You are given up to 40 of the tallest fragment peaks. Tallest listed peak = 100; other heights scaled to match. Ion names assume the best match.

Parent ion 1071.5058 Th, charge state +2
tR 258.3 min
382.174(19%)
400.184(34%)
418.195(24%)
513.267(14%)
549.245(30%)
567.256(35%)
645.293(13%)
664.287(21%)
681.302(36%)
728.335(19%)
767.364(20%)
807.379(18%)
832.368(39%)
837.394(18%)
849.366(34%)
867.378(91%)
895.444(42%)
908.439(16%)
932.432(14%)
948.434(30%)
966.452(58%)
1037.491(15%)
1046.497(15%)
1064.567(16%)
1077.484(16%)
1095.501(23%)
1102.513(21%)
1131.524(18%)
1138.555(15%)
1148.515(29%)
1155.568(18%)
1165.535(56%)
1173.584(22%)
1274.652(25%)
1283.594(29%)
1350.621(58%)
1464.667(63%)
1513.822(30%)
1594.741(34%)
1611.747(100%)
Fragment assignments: {"y4+": 567.256, "y5+ +N": 681.302, "y6+ +W": 867.378, "y7+ +V": 966.452, "y9+ +AQ": 1165.535, "y11+ +NA": 1350.621, "y12+ +N": 1464.667, "y13+ +F": 1611.747, "b5+": 418.195, "y4-H2O+": 549.245, "y6-H2O+": 849.366, "y7-H2O+": 948.434, "y8-NH3+": 1077.484, "y9-NH3+": 1148.515, "b5-H2O+": 400.184, "b6-H2O+": 513.267}
Peptide candidates: {"TSTGAIFNNAAQVWNHTFY": "99%"}
Molecular formula: C98H136N26O29; Error: +0.2 ppm; Backbone bonds with an ion: 9 of 18; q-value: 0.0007

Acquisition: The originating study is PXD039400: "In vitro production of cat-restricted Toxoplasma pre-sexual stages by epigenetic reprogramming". Organisms in this study: Homo sapiens and Toxoplasma gondii RH. The protein sample was treated with trypsin for digestion. For these measurements the instrument was Q Exactive HF.